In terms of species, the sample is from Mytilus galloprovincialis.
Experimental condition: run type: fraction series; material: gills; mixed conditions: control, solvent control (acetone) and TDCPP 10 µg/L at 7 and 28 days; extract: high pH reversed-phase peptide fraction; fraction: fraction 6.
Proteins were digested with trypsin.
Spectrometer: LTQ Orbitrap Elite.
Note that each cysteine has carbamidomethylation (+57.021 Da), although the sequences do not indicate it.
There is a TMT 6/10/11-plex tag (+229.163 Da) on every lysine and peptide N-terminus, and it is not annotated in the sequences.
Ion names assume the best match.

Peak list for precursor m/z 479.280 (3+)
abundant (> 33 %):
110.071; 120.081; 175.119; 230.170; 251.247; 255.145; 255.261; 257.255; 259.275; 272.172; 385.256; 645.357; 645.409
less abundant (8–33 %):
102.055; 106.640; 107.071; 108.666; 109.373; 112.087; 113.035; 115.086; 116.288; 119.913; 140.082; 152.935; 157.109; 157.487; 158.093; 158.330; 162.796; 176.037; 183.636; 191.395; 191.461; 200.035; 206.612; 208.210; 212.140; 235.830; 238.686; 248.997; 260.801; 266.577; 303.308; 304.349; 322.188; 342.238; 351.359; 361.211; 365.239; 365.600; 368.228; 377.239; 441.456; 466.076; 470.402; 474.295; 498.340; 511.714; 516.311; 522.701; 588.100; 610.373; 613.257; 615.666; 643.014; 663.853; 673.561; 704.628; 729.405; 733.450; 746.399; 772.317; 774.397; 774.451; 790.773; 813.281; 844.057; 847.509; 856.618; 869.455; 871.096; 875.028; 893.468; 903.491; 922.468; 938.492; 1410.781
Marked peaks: 175.119 is y1 +R; 272.172 is y2 +P; 385.256 is y3 +L; 498.340 is y4 +I; 645.409 is y5 +F; 774.451 is y6 +E; 903.491 is y7 +E; 377.239 is b1 +F; 938.492 is b5; 157.109 is y1-H2O; 158.093 is y1-NH3; 255.145 is y2-NH3; 368.228 is y3-NH3; 516.311 is b2-NH3; 645.357 is b3-NH3; 774.397 is b4-NH3; 102.055 is imm. E; 112.087 is imm. R-NH3; 120.081 is imm. F; 230.170 is intact tag
Best hit: FREEFILPR, almost certain, 99%
Mods: only the fixed ones; Share of listed intensity explained: 34%; Cleavages seen: 8 of 8; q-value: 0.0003; From protein: LisH domain-containing protein (MGAL_10B088126, A0A8B6GI49); Protein positions: 742-750; Protein's organism: Mytilus galloprovincialis; Measured neutral mass: 1434.818 Da; Residues the ladder does not order: none